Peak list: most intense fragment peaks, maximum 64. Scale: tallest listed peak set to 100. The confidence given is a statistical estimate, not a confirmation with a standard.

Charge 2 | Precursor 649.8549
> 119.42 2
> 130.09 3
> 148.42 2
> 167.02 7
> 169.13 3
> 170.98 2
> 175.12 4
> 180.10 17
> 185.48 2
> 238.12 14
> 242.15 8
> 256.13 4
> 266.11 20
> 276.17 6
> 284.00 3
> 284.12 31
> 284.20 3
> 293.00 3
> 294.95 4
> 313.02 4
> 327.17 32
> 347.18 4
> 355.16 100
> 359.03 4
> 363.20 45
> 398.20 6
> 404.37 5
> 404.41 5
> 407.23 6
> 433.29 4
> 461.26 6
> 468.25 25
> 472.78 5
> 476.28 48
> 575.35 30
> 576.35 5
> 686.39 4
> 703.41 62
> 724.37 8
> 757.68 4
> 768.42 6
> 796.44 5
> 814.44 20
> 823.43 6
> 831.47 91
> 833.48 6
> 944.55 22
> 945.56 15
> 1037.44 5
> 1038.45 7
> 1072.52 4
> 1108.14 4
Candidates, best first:
* [-17.0265]-QTAALQQVLSTR	high
Mods: cyclisation to pyroglutamate on the N-terminus
Formula: C55H95N17O19
Theoretical neutral mass: 1297.6990 Da
Error: -2.9 ppm
Taxon: Homo sapiens
Fragment ions:
y1: 175.12
internal-LQ: 242.15
a3: 256.13
b3-H2O: 266.11
y2: 276.17
b3: 284.12
a4: 327.17
b4: 355.16
y3: 363.20
y7-H2O++: 407.23
b5: 468.25
y8++: 472.78
y4: 476.28
y5: 575.35
y6-NH3: 686.39
y6: 703.41
b7: 724.37
y7-NH3: 814.44
b8: 823.43
y7: 831.47
y8: 944.55

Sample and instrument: Organism: Homo sapiens. Digest: trypsin. Fragment ions were generated by HCD.